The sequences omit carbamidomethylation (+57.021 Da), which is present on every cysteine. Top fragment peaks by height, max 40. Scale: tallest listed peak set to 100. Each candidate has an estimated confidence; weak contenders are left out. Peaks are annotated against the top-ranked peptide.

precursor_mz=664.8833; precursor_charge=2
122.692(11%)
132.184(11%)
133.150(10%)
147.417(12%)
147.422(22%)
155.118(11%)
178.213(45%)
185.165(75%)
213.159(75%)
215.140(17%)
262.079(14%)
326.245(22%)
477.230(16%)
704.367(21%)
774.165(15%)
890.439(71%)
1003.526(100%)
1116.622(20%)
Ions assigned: a(2) = 185.165 | b(2) = 213.159 | b(3) = 326.245 | y(4) = 477.230 | y(6) = 704.367 | y(7) = 890.439 | y(8) = 1003.526 | y(9) = 1116.622
Sequence: VLILWNLNESK
Conf.: 99%
Not ruled out: n/a
Precursor mass error: +1.5 ppm | Backbone bonds with an ion: 5 of 10

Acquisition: Species in the dataset: Spodoptera frugiperda and Trichoplusia ni. Digestion of the proteins employed trypsin. Processing: isotope clusters collapsed and converted to charge 1; other peaks left as measured.